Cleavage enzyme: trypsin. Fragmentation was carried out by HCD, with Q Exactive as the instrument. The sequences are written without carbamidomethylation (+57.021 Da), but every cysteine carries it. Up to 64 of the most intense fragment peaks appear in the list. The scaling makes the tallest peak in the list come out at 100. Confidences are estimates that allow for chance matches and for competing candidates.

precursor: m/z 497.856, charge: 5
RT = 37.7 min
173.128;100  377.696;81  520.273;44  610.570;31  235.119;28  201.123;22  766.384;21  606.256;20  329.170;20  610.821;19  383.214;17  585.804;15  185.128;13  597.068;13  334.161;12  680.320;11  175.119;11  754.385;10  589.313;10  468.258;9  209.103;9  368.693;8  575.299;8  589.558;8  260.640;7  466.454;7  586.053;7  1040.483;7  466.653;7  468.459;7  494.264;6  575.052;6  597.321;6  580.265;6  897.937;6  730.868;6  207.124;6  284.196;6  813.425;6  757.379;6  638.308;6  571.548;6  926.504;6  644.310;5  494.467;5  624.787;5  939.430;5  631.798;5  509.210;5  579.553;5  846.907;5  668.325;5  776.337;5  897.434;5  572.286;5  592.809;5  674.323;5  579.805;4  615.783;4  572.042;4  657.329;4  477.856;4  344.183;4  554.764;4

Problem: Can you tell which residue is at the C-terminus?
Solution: That is arginine (R).

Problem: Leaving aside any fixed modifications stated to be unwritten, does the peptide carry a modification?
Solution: No, none.

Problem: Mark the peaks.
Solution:
  175.119 y1 +R
  383.214 y3 +AH
  520.273 y4 +H
  260.640 y4++
  657.329 y5 +H
  329.170 y5++
  754.385 y6 +P
  377.696 y6++
  631.798 y10++
  680.320 y11++ +P
  846.907 y14++ +GYL
  897.434 y15++ +T
  644.310 y16+++ +H
  201.123 b2 +SL
  173.128 a2
  185.128 internal LA
  207.124 internal PH-CO
  209.103 internal AH
  235.119 internal PH
  284.196 internal ALV
  509.210 internal HQQD
  897.937 y15++ M+1

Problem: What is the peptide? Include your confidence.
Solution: SLALVAHTGYLPHQQDPHHAHR
Confidence: confident, 99%

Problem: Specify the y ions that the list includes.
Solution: y1, y3, y4, y5, y6, y10, y11, y14, y15 and y16.

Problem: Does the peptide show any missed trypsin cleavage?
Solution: It has none.

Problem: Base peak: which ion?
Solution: Ion: a2. m/z: 173.128. Corresponds to the first 2 residues (SL), charge 1+, minus CO.

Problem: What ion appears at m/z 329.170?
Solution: The ion y5++ gives the peak at m/z 329.170; it corresponds to the last 5 residues (HHAHR), charge 2+.